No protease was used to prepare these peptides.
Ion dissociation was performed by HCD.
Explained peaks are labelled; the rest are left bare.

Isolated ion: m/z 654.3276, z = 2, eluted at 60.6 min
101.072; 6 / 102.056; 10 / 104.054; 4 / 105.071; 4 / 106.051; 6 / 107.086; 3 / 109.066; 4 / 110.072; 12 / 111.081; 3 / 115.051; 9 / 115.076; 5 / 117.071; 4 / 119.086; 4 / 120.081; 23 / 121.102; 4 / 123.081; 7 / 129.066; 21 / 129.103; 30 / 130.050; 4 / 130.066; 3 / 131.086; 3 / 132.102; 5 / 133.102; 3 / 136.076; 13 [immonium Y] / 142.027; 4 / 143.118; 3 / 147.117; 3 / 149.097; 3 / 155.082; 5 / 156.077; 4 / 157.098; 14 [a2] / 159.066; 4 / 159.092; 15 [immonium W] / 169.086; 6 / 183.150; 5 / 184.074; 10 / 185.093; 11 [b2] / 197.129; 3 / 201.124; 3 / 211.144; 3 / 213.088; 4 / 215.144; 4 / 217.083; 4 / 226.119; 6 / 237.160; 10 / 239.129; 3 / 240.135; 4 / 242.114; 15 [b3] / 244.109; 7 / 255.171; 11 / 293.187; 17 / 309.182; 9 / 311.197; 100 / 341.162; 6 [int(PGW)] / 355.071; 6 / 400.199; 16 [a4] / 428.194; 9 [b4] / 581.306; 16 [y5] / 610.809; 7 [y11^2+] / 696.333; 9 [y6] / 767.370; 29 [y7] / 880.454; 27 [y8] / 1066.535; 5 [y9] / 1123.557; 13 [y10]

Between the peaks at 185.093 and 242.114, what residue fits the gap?
The peaks are 57.021 apart, matching glycine (G) with residue mass 57.021.

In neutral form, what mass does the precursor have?
Taking the proton mass 1.00728 off the m/z and then multiplying by 2 gives 1306.641 Da.

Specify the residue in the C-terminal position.
Tyrosine, Y.

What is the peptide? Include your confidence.
  SPGWLADGSVRY, probability 99%

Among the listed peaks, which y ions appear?
y5, y6, y7, y8, y9, y10 and y11.

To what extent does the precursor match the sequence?
m/z (calc) = 654.3226; error = +7.7 ppm.

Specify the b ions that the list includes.
b2, b3 and b4.